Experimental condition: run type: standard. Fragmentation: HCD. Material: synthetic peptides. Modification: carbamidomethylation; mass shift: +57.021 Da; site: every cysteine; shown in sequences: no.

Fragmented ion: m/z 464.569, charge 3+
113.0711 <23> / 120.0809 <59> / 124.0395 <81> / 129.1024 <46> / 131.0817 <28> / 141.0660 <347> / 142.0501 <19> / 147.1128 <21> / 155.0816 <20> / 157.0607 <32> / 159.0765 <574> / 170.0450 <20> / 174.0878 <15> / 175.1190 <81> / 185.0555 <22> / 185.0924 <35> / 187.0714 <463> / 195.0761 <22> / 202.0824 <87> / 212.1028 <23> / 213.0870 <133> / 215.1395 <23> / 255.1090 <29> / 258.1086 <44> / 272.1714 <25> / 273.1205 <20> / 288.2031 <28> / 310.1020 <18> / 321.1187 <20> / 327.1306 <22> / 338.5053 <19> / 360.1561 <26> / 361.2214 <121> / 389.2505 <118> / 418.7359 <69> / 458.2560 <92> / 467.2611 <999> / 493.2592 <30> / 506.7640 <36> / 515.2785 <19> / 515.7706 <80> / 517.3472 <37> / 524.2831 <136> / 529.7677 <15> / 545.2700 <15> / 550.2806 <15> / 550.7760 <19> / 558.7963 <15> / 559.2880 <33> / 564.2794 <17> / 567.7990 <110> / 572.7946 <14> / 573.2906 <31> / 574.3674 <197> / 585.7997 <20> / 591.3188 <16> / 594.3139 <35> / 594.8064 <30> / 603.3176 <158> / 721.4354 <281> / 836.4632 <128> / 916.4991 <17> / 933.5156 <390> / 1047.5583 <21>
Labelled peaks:
y1 +R	175.1190
y2 +I	288.2031
y3 +T	389.2505
y4 +K	517.3472
y5 +G	574.3674
y6 +F	721.4354
y6(2+)	361.2214
y7 +D	836.4632
y7(2+)	418.7359
y8 +P	933.5156
y8(2+)	467.2611
y9 +N	1047.5583
y9(2+)	524.2831
y10(2+) +S	567.7990
y11(2+) +A	603.3176
b2 +GE	187.0714
b3 +A	258.1086
y8-H2O(2+)	458.2560
y9-H2O(2+)	515.2785
y9-NH3(2+)	515.7706
y10-H2O(2+)	558.7963
y10-NH3(2+)	559.2880
y11-H2O(2+)	594.3139
y11-NH3(2+)	594.8064
b4-H2O	327.1306
a2	159.0765
internal SN-CO	174.0878
internal PD-CO	185.0924
internal SN	202.0824
internal NP	212.1028
internal PD	213.0870
internal TI	215.1395
internal ASN-H2O	255.1090
internal ASN	273.1205
internal PDF	360.1561
internal PDFGK	545.2700
imm(F)	120.0809
Assignment: GEASNPDFGKTIR
Chance of being right: 99%
Monoisotopic mass: 1390.6841 Da
Bonds covered: 11 of 12
Observed mass: 1390.685 Da
Order taken from the database: G1-E2